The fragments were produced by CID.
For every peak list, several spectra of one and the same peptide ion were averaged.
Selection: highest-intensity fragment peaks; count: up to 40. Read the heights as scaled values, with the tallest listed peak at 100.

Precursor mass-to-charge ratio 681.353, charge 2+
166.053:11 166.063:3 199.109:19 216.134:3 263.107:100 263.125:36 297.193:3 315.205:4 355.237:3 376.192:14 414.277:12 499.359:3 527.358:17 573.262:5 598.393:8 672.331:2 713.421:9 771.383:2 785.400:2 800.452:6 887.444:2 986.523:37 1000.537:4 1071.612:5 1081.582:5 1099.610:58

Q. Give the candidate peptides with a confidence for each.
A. SKVVIADSGELPM[Oxidation]
Confidence: very strong, 99%

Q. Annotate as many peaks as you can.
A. 166.053 y1+ | 199.109 b2-NH3+ | 216.134 b2+ | 263.107 y2+ | 297.193 b3-H2O+ | 315.205 b3+ | 376.192 y3+ | 414.277 b4+ | 499.359 a5+ | 527.358 b5+ | 598.393 b6+ | 713.421 b7+ | 800.452 b8+ | 986.523 b10+ | 1071.612 a11+ | 1081.582 b11-H2O+ | 1099.610 b11+

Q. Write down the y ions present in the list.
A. y1, y2 and y3.

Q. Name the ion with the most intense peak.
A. That peak, m/z 263.107, is y2+: the last 2 residues (PM), charge 1+.

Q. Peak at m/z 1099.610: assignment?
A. The annotation at m/z 1099.610 is b11+, which stands for the first 11 residues (SKVVIADSGEL), charge 1+.